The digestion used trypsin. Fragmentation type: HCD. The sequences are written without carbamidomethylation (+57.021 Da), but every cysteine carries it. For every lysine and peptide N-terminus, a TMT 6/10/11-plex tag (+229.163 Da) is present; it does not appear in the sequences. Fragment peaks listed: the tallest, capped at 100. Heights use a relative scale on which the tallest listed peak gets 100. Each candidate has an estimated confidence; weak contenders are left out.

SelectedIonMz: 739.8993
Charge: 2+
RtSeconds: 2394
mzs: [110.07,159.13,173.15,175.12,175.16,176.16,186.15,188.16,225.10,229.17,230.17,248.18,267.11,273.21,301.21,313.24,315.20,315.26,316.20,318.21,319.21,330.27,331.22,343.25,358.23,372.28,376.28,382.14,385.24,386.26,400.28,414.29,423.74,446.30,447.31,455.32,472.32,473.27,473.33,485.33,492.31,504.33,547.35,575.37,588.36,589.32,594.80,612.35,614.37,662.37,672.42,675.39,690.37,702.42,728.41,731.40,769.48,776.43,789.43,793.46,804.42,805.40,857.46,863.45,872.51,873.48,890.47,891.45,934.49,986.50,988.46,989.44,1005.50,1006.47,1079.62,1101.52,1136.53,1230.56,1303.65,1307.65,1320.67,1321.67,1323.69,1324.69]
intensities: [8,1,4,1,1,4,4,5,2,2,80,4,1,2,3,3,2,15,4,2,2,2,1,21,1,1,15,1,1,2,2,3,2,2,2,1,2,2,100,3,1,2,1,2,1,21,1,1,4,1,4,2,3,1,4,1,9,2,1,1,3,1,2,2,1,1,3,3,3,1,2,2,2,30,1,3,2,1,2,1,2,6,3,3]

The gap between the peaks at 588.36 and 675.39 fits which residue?
A difference of 87.03 is observed; it matches serine (S), residue mass 87.03.

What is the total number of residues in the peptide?
Length: 9 residues.

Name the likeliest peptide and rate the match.
1. IMDTNSDPK [0.99]

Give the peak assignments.
- tag ion, 230.17
- a1, 315.26
- b1, 343.25
- y1, 376.28
- a2, 446.30
- y2-H2O, 455.32
- y2, 473.33
- y3, 588.36
- b3, 589.32
- a4, 662.37
- y4, 675.39
- b4, 690.37
- y5, 789.43
- b5, 804.42
- a6, 863.45
- y6, 890.47
- b6, 891.45
- b7-H2O, 988.46
- b7-NH3, 989.44
- y7, 1005.50
- b7, 1006.47
- y8, 1136.53